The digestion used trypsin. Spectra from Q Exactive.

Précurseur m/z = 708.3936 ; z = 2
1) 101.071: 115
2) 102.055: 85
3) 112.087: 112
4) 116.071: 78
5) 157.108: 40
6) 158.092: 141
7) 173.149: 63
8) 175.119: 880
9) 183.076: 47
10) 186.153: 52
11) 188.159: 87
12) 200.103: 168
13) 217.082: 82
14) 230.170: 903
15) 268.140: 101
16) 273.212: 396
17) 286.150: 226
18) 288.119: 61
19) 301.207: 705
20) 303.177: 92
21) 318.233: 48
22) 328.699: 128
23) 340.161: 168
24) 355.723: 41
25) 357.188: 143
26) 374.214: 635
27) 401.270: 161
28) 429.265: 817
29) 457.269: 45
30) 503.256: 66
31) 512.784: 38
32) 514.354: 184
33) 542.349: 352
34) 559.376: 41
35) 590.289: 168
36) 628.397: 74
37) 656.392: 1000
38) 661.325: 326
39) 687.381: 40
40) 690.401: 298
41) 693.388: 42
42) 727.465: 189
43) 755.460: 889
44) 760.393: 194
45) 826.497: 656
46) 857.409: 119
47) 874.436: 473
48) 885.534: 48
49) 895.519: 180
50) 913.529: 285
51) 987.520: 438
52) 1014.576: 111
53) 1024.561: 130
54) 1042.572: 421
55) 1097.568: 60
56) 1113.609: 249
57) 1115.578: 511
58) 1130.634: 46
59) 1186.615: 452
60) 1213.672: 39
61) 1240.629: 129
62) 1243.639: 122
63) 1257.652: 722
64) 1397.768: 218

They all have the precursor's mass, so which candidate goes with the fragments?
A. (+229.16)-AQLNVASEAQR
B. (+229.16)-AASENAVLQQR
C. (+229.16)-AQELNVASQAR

(A)
Ion types: b and y; matched: 19 for A, 5 for B and 7 for C.

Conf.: 99%
Annotated peaks:
imm Q	101.071
imm E	102.055
imm R-17	112.087
y1-18	157.108
y1-17	158.092
y1	175.119
int. AQ	200.103
int. SE	217.082
whole tag	230.170
a1	273.212
y2-17	286.150
int. ASE	288.119
b1	301.207
y2	303.177
y3-17	357.188
y3	374.214
a2	401.270
b2	429.265
y4	503.256
a3	514.354
b3	542.349
y5	590.289
a4	628.397
b4	656.392
y6	661.325
a5	727.465
b5	755.460
y7	760.393
b6	826.497
y8-17	857.409
y8	874.436
a7	885.534
b7-18	895.519
b7	913.529
y9	987.520
a8	1014.576
b8-18	1024.561
b8	1042.572
y10-18	1097.568
b9	1113.609
y10	1115.578